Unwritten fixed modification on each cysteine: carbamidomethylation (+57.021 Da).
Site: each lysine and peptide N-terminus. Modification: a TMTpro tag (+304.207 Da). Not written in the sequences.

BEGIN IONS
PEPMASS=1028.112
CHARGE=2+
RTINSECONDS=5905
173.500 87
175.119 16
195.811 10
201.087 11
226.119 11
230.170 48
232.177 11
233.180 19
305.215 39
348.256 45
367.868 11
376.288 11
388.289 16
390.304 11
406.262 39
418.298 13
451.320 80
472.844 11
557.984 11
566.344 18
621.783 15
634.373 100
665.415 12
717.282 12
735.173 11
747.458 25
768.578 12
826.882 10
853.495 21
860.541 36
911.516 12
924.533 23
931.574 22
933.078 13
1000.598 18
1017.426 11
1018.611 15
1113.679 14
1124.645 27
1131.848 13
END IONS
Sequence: TIDILASLATSVDK - very strong, 99%
Modifications: only the fixed ones; Calculated mass: 2054.2120 Da; Intensity explained: 52%; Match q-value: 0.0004; Observed mass: 2054.209 Da; Order taken from the database: I2-D3, T10-S11
Peak annotations: 305.215: tag ion; 406.262: b1; 451.320: y1; 566.344: y2; 634.373: b3; 665.415: y3; 747.458: b4; 853.495: y5; 860.541: b5; 924.533: y6; 931.574: b6; 1000.598: b7-H2O; 1018.611: b7; 1113.679: b8-H2O; 1124.645: y8

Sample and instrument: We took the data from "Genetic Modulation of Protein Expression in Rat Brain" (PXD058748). The sample was prepared from Rattus norvegicus. Experimental condition: material: whole brain. The protein sample was treated with trypsin for digestion. Acquisition details: instrument Orbitrap Fusion, fragmentation HCD.